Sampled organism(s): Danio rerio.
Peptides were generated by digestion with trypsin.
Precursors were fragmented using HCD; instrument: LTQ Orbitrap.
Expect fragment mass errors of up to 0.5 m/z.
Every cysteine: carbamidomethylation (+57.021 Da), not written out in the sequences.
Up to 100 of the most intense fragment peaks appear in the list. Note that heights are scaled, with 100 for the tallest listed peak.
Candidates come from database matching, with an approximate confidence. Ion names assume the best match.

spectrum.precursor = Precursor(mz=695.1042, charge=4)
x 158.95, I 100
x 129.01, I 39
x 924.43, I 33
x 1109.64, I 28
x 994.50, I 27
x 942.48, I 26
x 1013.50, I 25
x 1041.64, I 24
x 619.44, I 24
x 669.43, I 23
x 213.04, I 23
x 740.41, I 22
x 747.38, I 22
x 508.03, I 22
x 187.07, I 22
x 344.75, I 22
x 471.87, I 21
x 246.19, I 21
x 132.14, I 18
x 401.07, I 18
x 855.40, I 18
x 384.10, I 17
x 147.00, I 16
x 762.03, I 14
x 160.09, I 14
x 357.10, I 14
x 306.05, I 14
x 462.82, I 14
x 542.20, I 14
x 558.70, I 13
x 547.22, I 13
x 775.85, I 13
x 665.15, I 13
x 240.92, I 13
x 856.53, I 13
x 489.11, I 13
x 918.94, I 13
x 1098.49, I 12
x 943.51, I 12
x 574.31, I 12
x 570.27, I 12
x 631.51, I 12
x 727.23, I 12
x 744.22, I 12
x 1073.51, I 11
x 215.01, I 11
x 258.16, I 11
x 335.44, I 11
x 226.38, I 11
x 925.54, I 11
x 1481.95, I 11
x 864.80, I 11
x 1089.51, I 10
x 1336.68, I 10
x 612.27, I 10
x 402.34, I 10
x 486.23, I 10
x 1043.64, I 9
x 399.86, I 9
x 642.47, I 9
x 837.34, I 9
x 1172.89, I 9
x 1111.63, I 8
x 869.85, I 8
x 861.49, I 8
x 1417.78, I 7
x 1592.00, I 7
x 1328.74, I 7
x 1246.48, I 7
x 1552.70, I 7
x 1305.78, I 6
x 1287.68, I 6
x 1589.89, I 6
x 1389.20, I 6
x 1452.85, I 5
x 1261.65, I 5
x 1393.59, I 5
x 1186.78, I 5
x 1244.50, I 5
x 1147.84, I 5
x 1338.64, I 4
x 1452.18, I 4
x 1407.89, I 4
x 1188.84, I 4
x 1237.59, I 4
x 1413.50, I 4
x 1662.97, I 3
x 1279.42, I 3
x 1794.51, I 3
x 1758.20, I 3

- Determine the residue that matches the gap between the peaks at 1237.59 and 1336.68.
  Gap: 99.09 | Match: valine (V) | Residue mass: 99.07

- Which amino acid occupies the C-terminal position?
  Lysine, written K.

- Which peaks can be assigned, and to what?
  129.01  y1-H2O+
147.00  y1+
158.95  immonium W
246.19  y2+
335.44  b6++
471.87  b9++
570.27  b5+
619.44  y11++
740.41  b7+
747.38  y7+
762.03  b14-H2O++
775.85  y14++
837.34  b8-H2O+
855.40  b8+
864.80  y23+++
918.94  y16++
924.43  b9-H2O+
925.54  b9-H2O+ 13C
942.48  b9+
943.51  b9+ 13C
994.50  y9+
1013.50  a10+
1041.64  b10+
1109.64  y10+
1237.59  y11+
1287.68  y23-H2O++
1336.68  y12+

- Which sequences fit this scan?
  GQREVVADSVWVDVKDSCMGTLVVK
Probability: 99%
Could also be: none in contention

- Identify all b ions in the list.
  b5, b6, b7, b8, b9 and b10.

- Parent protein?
  Complement C3 (C3, Q2UVX4, Bos taurus), residues 540 to 564.